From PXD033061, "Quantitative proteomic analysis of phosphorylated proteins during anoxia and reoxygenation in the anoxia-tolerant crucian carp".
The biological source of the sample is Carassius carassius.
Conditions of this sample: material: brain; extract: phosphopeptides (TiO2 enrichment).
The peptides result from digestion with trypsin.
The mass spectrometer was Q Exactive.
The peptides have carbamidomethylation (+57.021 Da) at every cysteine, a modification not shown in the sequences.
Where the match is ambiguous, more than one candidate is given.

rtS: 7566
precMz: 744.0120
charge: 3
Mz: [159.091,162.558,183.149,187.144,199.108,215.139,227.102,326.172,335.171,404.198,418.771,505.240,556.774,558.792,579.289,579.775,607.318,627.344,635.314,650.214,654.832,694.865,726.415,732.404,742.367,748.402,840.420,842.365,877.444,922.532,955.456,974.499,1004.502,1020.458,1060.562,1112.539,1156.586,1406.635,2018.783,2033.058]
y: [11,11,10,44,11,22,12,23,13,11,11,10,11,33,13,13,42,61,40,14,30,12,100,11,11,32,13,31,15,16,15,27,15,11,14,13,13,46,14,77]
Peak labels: 579.775 = b10-H3PO4^2, 627.344 = b5, 635.314 = y5, 726.415 = b6, 748.402 = y6, 877.444 = y7, 922.532 = b8, 974.499 = y8, 1406.635 = y12-H3PO4
Matches: {"LLREDVPVS[Phospho]S[Phospho]PEIMESIR": "90%"}
Error: -0.5 ppm; Bond coverage: 7 of 17; Source protein: Chromodomain-helicase-DNA-binding protein 4-like isoform X1 (LOC113081683, A0A6P6NK64); Residues: 116-133; Neutral mass: 2229.014 Da; Residues whose order the peaks leave open: L1-D5, P7-V8, M14-R18